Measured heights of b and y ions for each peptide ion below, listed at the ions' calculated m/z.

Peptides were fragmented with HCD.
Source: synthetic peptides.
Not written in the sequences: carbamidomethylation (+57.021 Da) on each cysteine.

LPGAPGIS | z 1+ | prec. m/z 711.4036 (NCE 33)
-----
[606.361, 9] b7
[598.320, 18] y7
[493.277, 18] b6
[444.245, 4] y5
[436.255, 1] b5
[373.208, 100] y4
[339.203, 26] b4
[276.155, 4] y3
[268.166, 51] b3
[219.134, 9] y2
[211.144, 6] b2
-----

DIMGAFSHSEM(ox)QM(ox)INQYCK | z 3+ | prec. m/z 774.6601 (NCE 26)
-----
[1463.596, 2] y11
[1100.486, 5] y8
[1047.431, 100] y17²⁺
[981.911, 76] y16²⁺
[953.400, 13] y15²⁺
[946.409, 5] b9
[926.887, 7] b16²⁺
[917.881, 23] y14²⁺
[844.347, 9] y13²⁺
[825.392, 25] y6
[800.831, 5] y12²⁺
[749.294, 10] b13²⁺
[712.308, 35] y5
[624.265, 2] y9²⁺
[598.265, 9] y4
[538.229, 2] b10²⁺
[488.217, 7] b5
[470.207, 13] y3
[417.180, 7] b4
[360.159, 7] b3
[307.143, 16] y2
[229.118, 57] b2
[147.113, 10] y1
-----

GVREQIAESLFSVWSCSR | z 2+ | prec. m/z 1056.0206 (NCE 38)
-----
[1798.843, 6] y15
[1669.800, 8] y14
[1541.742, 29] y13
[1428.658, 84] y12
[1416.748, 34] b13
[1357.620, 39] y11
[1317.680, 32] b12
[1230.648, 16] b11
[1228.578, 77] y10
[1141.546, 22] y9
[1083.579, 35] b10
[1028.462, 47] y8
[970.495, 28] b9
[883.463, 62] b8
[881.393, 39] y7
[794.361, 20] y6
[754.421, 16] b7
[695.293, 57] y5
[683.383, 16] b6
[570.299, 28] b5
[542.293, 19] b10²⁺
[509.214, 41] y4
[485.751, 16] b9²⁺
[442.241, 53] b4
[422.182, 26] y3
[313.198, 47] b3
[262.151, 33] y2
[175.119, 100] y1
[157.097, 23] b2
-----

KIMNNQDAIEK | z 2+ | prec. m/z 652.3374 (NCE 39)
-----
[1175.573, 27] y10
[1062.488, 91] y9
[1028.519, 18] b9
[931.448, 41] y8
[915.435, 64] b8
[844.398, 68] b7
[817.405, 41] y7
[729.371, 14] b6
[703.362, 14] y6
[575.304, 45] y5
[487.270, 9] b4
[460.277, 68] y4
[389.239, 41] y3
[373.227, 27] b3
[301.160, 9] b5²⁺
[276.155, 91] y2
[242.186, 32] b2
[147.113, 100] y1
-----

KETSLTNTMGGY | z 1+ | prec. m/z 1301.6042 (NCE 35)
-----
[1120.530, 25] b11
[1063.509, 26] b10
[1006.487, 61] b9
[875.447, 57] b8
[856.387, 9] y8
[774.399, 79] b7
[743.303, 8] y7
[660.356, 88] b6
[559.309, 100] b5
[528.212, 17] y5
[446.225, 31] b4
[427.165, 24] y4
[359.193, 59] b3
[296.124, 19] y3
[258.145, 57] b2
[239.103, 11] y2
[182.081, 9] y1
-----

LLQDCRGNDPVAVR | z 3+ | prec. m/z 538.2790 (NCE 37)
-----
[1072.484, 2] b9
[827.437, 5] y8
[750.373, 16] y13²⁺
[693.831, 39] y12²⁺
[656.373, 2] y6
[630.292, 9] b5
[629.802, 15] y11²⁺
[572.288, 41] y10²⁺
[541.346, 100] y5
[492.273, 1] y9²⁺
[444.293, 5] y4
[345.224, 10] y3
[274.187, 3] y2
[271.176, 4] y5²⁺
[227.175, 7] b2
[175.119, 16] y1
-----

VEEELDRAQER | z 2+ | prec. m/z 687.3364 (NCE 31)
-----
[573.281, 75] y9²⁺
[508.760, 25] y8²⁺
[444.238, 25] y7²⁺
[330.183, 100] y5²⁺
[229.118, 50] b2
[175.119, 100] y1
-----

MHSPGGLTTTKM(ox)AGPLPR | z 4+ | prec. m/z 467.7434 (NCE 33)
-----
[986.545, 5] y9
[885.497, 9] y8
[757.403, 37] y7
[680.318, 40] b7
[629.800, 5] b12²⁺
[610.367, 46] y6
[594.824, 48] y11²⁺
[567.234, 57] b6
[544.300, 40] y10²⁺
[539.330, 38] y5
[493.776, 27] y9²⁺
[482.309, 100] y4
[443.252, 25] y8²⁺
[391.187, 9] b8²⁺
[385.256, 14] y3
[379.205, 6] y7²⁺
[356.139, 47] b3
[340.663, 5] b7²⁺
[284.121, 8] b6²⁺
[272.172, 56] y2
[269.107, 70] b2
[241.658, 18] y4²⁺
[227.099, 9] b4²⁺
[175.119, 44] y1
-----